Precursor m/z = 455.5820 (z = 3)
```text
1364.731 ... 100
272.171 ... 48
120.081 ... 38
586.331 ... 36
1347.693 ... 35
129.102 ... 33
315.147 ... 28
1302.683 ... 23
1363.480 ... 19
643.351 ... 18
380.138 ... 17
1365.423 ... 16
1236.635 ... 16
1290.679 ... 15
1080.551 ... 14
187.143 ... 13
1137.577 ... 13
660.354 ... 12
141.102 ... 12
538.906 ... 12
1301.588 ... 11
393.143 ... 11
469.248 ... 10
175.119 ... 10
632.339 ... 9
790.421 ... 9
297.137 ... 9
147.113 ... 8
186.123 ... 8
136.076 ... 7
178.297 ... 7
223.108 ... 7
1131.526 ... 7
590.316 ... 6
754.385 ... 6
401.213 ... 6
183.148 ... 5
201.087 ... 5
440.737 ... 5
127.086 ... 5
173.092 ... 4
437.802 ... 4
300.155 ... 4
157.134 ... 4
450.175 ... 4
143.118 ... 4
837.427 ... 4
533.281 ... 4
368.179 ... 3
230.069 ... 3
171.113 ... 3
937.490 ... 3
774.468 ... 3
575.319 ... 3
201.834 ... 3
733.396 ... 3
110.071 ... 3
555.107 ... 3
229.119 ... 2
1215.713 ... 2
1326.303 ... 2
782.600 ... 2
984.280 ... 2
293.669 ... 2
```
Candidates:
1) KVAEFFGK(+57.02)EPR (65%)
2) something unlisted (35%)
Labelled peaks:
```text
1364.731 ... 100 prec
272.171 ... 48 y2
120.081 ... 38 imm(F)
586.331 ... 36 y4
1347.693 ... 35 none
129.102 ... 33 none
315.147 ... 28 none
1302.683 ... 23 none
1363.480 ... 19 none
643.351 ... 18 y5
380.138 ... 17 none
1365.423 ... 16 none
1236.635 ... 16 y10
1290.679 ... 15 none
1080.551 ... 14 none
187.143 ... 13 none
1137.577 ... 13 y9
660.354 ... 12 none
141.102 ... 12 b3-H2O 2+
538.906 ... 12 none
1301.588 ... 11 none
393.143 ... 11 none
469.248 ... 10 y7 2+
175.119 ... 10 y1
632.339 ... 9 none
790.421 ... 9 y6
297.137 ... 9 none
147.113 ... 8 none
186.123 ... 8 none
136.076 ... 7 none
178.297 ... 7 none
223.108 ... 7 none
1131.526 ... 7 none
590.316 ... 6 none
754.385 ... 6 none
401.213 ... 6 y3
183.148 ... 5 none
201.087 ... 5 none
440.737 ... 5 none
127.086 ... 5 none
173.092 ... 4 none
437.802 ... 4 none
300.155 ... 4 int(VAE)
157.134 ... 4 none
450.175 ... 4 none
143.118 ... 4 none
837.427 ... 4 none
533.281 ... 4 none
368.179 ... 3 none
230.069 ... 3 none
171.113 ... 3 none
937.490 ... 3 y7
774.468 ... 3 none
575.319 ... 3 b5
201.834 ... 3 none
733.396 ... 3 none
110.071 ... 3 none
555.107 ... 3 none
229.119 ... 2 none
1215.713 ... 2 none
1326.303 ... 2 none
782.600 ... 2 none
984.280 ... 2 none
293.669 ... 2 y4 2+
```

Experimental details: The proteins were cleaved with trypsin. Acquisition instrument: Orbitrap Fusion Lumos. Fragment peaks have been charge-reduced to 1+ wherever their charge could be determined.